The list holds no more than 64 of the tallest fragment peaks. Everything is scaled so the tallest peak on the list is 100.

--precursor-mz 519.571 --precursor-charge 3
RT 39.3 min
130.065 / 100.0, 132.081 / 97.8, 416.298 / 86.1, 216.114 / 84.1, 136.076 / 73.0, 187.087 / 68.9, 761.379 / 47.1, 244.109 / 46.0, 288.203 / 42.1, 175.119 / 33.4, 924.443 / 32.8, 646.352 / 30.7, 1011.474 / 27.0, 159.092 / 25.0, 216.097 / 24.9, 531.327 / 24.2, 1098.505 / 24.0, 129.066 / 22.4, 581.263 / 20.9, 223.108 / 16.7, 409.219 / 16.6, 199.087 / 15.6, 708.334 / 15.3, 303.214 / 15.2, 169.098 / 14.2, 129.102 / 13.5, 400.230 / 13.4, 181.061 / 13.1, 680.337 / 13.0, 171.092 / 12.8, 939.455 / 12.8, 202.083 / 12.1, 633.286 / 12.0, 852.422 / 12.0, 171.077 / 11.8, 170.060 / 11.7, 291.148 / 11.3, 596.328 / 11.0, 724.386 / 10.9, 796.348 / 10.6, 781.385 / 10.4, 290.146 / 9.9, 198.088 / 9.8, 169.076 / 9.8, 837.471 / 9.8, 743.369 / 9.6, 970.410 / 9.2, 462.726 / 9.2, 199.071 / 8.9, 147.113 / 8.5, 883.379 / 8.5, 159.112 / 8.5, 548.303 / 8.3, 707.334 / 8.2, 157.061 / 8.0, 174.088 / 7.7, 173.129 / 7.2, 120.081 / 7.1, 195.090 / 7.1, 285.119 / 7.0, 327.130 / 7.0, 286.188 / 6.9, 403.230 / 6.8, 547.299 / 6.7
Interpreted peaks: 129.102 -> y1-H2O | 136.076 -> imm Y | 147.113 -> y1 | 159.092 -> imm W | 216.114 -> a2 | 244.109 -> b2 | 286.188 -> y2-NH3 | 303.214 -> y2 | 416.298 -> y3 | 462.726 -> y7 2+ | 531.327 -> y4 | 646.352 -> y5 | 743.369 -> y6-H2O | 761.379 -> y6 | 924.443 -> y7 | 1011.474 -> y8 | 1098.505 -> y9
Assignment: GWTNSSYDDDIRK - 99%
PTMs: none; Chemical formula: C66H97N19O25; Monoisotopic mass: 1555.6903 Da; Explained intensity: 41%; Bonds covered: 10 of 12; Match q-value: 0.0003; Order taken from the database: G1-W2, T3-N4

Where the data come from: Biological source: Treponema denticola ATCC 35405. Experimental condition: strain: ATCC 35405. Digested with trypsin. Precursors were fragmented using HCD; instrument: Q Exactive.